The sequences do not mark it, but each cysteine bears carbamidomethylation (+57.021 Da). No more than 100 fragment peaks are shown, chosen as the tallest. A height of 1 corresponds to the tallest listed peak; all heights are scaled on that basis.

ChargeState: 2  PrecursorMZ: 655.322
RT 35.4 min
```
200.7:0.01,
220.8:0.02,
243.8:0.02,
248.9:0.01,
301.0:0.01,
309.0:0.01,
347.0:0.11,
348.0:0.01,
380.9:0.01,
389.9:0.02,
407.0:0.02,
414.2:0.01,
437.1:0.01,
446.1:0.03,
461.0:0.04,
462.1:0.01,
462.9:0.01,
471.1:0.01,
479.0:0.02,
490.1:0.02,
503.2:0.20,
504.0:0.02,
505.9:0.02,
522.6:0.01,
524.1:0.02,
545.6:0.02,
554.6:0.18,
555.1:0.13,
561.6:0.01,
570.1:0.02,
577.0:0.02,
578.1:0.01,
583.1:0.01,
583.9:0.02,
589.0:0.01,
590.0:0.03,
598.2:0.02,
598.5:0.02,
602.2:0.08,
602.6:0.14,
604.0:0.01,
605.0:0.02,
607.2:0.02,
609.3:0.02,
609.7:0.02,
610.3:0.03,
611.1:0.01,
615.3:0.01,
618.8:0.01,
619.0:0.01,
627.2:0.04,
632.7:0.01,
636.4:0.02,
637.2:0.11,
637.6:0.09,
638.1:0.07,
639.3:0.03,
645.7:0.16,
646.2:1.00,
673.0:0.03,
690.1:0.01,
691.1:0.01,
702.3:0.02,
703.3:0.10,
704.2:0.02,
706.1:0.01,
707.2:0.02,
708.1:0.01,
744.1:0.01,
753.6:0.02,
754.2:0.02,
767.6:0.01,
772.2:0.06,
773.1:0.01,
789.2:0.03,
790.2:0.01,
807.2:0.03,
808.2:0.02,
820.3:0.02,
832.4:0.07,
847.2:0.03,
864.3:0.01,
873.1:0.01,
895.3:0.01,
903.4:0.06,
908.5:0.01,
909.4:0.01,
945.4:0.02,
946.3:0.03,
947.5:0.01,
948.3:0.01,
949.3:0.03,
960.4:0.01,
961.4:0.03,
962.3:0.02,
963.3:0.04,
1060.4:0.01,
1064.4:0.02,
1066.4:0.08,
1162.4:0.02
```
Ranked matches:
- QDYAETVGVTAR 0.99
PTMs: none
Formula: C55H88N16O21
Calculated monoisotopic mass: 1308.6310 Da
Matched intensity: 51%
Backbone bonds with an ion: 8 of 11
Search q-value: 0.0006
From protein: SDR family NAD(P)-dependent oxidoreductase (HLI17_18135, A0A7Y2R6P3)
Protein positions: 197-208
Order not shown by the fragments: Q1-D2, T10-R12
Peak labels:
- 646.2: p-H2O++
- 503.2: y5
- 347.0: y3
- 703.3: y7
- 602.2: y6
- 1066.4: y10
- 832.4: y8
- 903.4: y9
- 461.0: b4-NH3
- 963.3: b9
- 446.1: y4
- 847.2: b8-NH3
- 789.2: b7-H2O
- 807.2: b7
- 590.0: b5-NH3
- 946.3: b9-NH3
- 945.4: b9-H2O
- 407.0: b3
- 607.2: b5
- 704.2: y7 iso1
- 504.0: y5 iso1
- 808.2: b7 iso1
- 947.5: b9-NH3 iso1
- 462.1: b4-NH3 iso1

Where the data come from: The biological source of the sample is Rhizobium cf. leguminosarum. Experimental condition: material: whole cell lysate; treatment: sulfoquinovose. The protein sample was treated with trypsin for digestion. Instrument: LTQ Orbitrap Elite, CID. Fragment tolerance: 0.5 m/z.